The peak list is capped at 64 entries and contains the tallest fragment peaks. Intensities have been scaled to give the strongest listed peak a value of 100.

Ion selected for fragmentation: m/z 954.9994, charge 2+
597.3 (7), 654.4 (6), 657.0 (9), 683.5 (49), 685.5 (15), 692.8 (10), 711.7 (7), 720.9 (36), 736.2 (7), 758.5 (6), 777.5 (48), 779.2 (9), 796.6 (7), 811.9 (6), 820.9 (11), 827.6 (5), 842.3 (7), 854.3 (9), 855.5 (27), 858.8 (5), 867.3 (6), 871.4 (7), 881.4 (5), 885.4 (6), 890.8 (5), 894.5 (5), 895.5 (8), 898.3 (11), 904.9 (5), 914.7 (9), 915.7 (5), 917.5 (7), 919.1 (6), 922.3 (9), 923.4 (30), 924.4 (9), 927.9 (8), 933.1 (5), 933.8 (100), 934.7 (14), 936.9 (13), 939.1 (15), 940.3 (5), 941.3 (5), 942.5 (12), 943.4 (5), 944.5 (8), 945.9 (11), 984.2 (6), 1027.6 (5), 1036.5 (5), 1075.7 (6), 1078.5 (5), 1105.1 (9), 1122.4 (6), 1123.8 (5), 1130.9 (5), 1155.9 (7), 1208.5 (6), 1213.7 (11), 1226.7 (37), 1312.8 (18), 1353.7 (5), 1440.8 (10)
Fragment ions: y6 597.3, y12 1226.7, b5 683.5, b8 +PSC[Carbamidomethyl] 1027.6, b10 +SV 1213.7, b11 +V 1312.8, b13 +GA 1440.8
Best hit: [TMT6plex]-LGSPVPSC[Carbamidomethyl]SVVGAISSY (90%)
Chemical formula: C81[13C]4H138N19[15N]O27S | Calculated monoisotopic mass: 1907.9866 Da | Intensity explained: 18% | Backbone bonds with an ion: 5 of 16 | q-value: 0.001 | Source protein: Xylulose kinase (Xylb, Q3MIF4) | Residues: 245-261 | Species: Rattus norvegicus

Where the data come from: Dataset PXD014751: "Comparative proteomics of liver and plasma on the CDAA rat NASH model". The sample comes from Rattus norvegicus. Conditions of this sample: strain: Han Wistar (RjHan:WI); time: 12 weeks on diet; diet: CDAA and CSAA animals mixed in one TMT plex. The proteins had been digested by trypsin. Mass spectrometer: Orbitrap Fusion Lumos. Fragmentation method: CID. Fragment tolerance: 0.5 m/z.